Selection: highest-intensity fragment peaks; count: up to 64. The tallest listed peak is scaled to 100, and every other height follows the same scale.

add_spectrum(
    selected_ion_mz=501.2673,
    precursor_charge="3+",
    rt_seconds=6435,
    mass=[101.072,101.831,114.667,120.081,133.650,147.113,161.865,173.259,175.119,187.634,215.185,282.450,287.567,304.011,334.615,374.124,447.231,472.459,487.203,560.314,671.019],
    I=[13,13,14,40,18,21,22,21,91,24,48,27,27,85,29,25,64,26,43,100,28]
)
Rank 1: IDEEITQILSNAR
Chance of being right: 90%
Other possibilities: none in contention
Modifications: none; Chemical formula: C63H108N18O24; Cleavages seen: 4 of 12; Organism: Helicobacter cinaedi; Observed mass: 1500.780 Da; Residues the ladder does not order: I1-E4, I5-I8, S10-A12
Labelled peaks:
- 101.072: Q immonium
- 175.119: y1
- 447.231: y4
- 487.203: b4
- 560.314: y5

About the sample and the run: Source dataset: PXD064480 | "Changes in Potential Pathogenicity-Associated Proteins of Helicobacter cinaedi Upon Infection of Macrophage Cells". Material from Helicobacter cinaedi CCUG 18818 = ATCC BAA-847 was analysed. The proteins had been digested by trypsin. Measurements were performed with Q Exactive HF as the instrument.